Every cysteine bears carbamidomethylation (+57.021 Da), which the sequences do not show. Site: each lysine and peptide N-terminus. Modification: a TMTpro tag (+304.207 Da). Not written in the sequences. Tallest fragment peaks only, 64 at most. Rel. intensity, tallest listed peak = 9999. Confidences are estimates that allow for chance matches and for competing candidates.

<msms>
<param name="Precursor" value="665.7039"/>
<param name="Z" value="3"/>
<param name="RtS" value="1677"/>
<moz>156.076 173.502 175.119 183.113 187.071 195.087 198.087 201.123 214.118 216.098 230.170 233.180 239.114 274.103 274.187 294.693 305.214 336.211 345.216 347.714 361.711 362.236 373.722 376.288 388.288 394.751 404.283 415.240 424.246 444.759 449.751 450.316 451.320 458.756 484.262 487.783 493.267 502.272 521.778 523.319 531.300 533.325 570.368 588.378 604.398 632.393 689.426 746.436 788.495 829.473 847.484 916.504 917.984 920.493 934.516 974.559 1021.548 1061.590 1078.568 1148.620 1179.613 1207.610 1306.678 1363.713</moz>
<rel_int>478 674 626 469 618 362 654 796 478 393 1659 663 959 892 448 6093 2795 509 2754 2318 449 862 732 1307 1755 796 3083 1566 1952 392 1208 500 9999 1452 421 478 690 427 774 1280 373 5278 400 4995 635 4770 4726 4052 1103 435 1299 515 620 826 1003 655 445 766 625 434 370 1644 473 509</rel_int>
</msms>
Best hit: VEVNTSSGEVTHK
Confidence in the match: very strong
Formula: C73[13C]14H145N19[15N]4O29 | Error: -1.5 ppm | Explained intensity: 75% | Cleavages seen: 12 of 12 | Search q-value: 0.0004 | Stretches of unproven order: none
Interpreted peaks: 451.32 y1+ +K; 588.38 y2+ +H; 294.69 y2++; 689.43 y3+ +T; 345.22 y3++; 788.50 y4+ +V; 394.75 y4++; 974.56 y6+ +GE; 487.78 y6++; 1061.59 y7+ +S; 531.30 y7++; 1148.62 y8+ +S; 1363.71 y10+ +NT; 404.28 b1+ +V; 533.33 b2+ +E; 632.39 b3+ +V; 746.44 b4+ +N; 847.48 b5+ +T; 934.52 b6+ +S; 1021.55 b7+ +S; 1078.57 b8+ +G; 1207.61 b9+ +E; 1306.68 b10+ +V; 570.37 y2-H2O+; 336.21 y3-H2O++; 829.47 b5-H2O+; 916.50 b6-H2O+; 376.29 a1+; 604.40 a3+; 1179.61 a9+; 183.11 int VT-H2O; 187.07 int GE; 198.09 int NT-H2O; 201.12 int VT; 214.12 int VN; 216.10 int NT; 239.11 int TH; 274.10 int SGE; 305.21 tag ion

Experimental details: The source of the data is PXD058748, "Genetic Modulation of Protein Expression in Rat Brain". Species sampled: Rattus norvegicus. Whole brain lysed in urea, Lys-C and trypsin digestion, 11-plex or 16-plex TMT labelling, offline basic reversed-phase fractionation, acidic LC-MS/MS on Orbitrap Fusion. Experimental condition: material: whole brain. Digestion enzyme: trypsin. The measurements used Orbitrap Fusion as the mass spectrometer and HCD for fragmentation.